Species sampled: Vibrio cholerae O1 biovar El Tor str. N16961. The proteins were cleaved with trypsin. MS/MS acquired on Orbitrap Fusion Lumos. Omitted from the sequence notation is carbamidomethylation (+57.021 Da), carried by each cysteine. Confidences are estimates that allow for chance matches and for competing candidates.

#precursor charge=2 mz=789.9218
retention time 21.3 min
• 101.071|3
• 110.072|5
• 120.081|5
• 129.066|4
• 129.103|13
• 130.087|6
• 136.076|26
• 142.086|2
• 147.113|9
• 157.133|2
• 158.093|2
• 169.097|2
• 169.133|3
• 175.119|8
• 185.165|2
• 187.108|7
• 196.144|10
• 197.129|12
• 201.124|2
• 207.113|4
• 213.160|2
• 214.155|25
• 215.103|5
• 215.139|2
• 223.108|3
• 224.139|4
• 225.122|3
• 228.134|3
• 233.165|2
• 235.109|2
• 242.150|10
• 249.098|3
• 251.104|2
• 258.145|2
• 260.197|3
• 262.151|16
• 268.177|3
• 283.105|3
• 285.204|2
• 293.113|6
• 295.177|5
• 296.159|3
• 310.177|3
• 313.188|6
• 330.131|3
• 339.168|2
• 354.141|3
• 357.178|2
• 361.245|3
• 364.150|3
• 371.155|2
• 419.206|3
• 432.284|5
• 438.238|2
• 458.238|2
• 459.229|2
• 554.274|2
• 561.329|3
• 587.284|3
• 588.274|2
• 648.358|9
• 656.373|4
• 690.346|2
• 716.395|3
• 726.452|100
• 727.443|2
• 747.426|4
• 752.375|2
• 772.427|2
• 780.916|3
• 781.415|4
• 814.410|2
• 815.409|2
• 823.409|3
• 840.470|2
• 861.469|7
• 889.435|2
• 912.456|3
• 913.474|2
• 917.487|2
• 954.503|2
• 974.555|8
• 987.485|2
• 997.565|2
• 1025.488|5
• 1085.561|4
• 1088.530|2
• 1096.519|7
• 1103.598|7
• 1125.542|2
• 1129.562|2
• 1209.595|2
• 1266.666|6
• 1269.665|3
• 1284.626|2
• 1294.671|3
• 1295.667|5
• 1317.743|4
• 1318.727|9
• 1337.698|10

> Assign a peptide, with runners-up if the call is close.
QIAYELNVSEATIK
Probability correct: 99%

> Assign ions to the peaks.
147.113 is y1 +K | 260.197 is y2 +I | 361.245 is y3 +T | 432.284 is y4 +A | 561.329 is y5 +E | 648.358 is y6 +S | 747.426 is y7 +V | 861.469 is y8 +N | 974.555 is y9 +L | 1103.598 is y10 +E | 1266.666 is y11 +Y | 1337.698 is y12 +A | 242.150 is b2 +QI | 313.188 is b3 +A | 129.103 is y1-H2O | 130.087 is y1-NH3 | 224.139 is b2-H2O | 225.122 is b2-NH3 | 295.177 is b3-H2O | 296.159 is b3-NH3 | 458.238 is b4-H2O | 459.229 is b4-NH3 | 587.284 is b5-H2O | 814.410 is b7-H2O | 913.474 is b8-H2O | 1129.562 is b10-H2O | 101.071 is a1 | 214.155 is a2 | 780.916 is precursor-H2O++ | 781.415 is precursor-NH3++ | 339.168 is internal ELN-H2O | 357.178 is internal ELN | 364.150 is internal AYE | 136.076 is immonium Y

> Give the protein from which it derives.
Transcriptional regulator, LuxR family (VC_2702, Q9KNN0), residues 169 to 182.

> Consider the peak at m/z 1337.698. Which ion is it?
Identity of m/z 1337.698: y12 - the last 12 residues (AYELNVSEATIK), charge 1+.